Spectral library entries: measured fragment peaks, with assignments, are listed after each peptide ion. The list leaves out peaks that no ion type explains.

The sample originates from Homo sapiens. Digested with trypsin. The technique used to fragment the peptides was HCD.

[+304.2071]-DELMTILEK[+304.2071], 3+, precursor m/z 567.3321
187.1440 / 12 int TI-CO
199.1802 / 6 int IL-CO
215.0848 / 19 int MT-H2O
215.1389 / 12 int TI
227.1752 / 2 int IL
233.0952 / 4 int MT
243.1340 / 4 int EL
281.6803 / 4 y(2)-H2O++
305.2158 / 7 intact tag
420.2432 / 14 b(1)
451.3215 / 55 y(1)
521.2902 / 6 a(2)
549.2850 / 56 b(2)
562.3529 / 11 y(2)-H2O
580.3637 / 75 y(2)
634.3745 / 14 a(3)
644.3583 / 4 b(3)-H2O
662.3690 / 100 b(3)
693.4477 / 48 y(3)
765.4140 / 6 a(4)
793.4091 / 52 b(4)
806.5320 / 5 y(4)
866.4616 / 6 a(5)
876.4464 / 63 b(5)-H2O
894.4569 / 41 b(5)
907.5814 / 3 y(5)
989.5305 / 6 b(6)-H2O
1007.5378 / 3 b(6)
Confidence in the match: 0.99

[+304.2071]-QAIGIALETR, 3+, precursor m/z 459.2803
112.0870 / 3 immonium R-NH3
143.1178 / 24 int IG-CO
157.1334 / 17 int AI-CO
158.0923 / 10 y(1)-NH3
171.1127 / 9 int IG
175.1189 / 19 y(1)
185.1284 / 9 int AI
242.1499 / 10 int AIG
243.1340 / 3 int LE
259.1400 / 11 y(2)-NH3
276.1666 / 37 y(2)
305.2161 / 5 intact tag
387.1986 / 3 y(3)-H2O
388.1818 / 3 y(3)-NH3
405.2091 / 17 y(3)
405.2796 / 8 a(1)
433.2745 / 74 b(1)
476.3165 / 15 a(2)
504.3114 / 100 b(2)
518.2926 / 26 y(4)
589.3297 / 60 y(5)
589.3973 / 5 a(3)
617.3956 / 16 b(3)
674.4168 / 58 b(4)
702.4132 / 8 y(6)
742.4094 / 2 y(7)-NH3
759.4344 / 61 y(7)
787.5015 / 4 b(5)
Confidence in the match: 0.99